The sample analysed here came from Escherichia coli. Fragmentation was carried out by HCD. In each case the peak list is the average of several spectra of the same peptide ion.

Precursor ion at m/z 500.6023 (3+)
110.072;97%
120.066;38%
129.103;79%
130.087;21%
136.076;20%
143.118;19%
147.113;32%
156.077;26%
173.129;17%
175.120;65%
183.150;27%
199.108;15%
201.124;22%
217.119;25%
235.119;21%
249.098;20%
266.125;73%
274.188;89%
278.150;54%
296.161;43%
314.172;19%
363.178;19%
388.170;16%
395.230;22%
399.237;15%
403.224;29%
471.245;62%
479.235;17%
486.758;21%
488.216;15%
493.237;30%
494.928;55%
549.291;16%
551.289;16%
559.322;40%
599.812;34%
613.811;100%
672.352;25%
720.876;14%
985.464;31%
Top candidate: RIEVGRDDGVEVR
Certainty: 0.99
Formula: C61H106N22O22 | Theoretical neutral mass: 1498.7852 Da | Explained intensity: 39% | Taxon: Escherichia coli | Residues whose order the peaks leave open: I2-E3, V4-D8, G9-V10
Peak annotations:
613.811 → b11^2
274.188 → y2
175.120 → y1
471.245 → b8^2
494.928 → precursor-17^3
559.322 → y5
985.464 → y9-17
493.237 → y9-17^2
672.352 → y12^2
549.291 → b10^2
551.289 → y10^2
399.237 → b3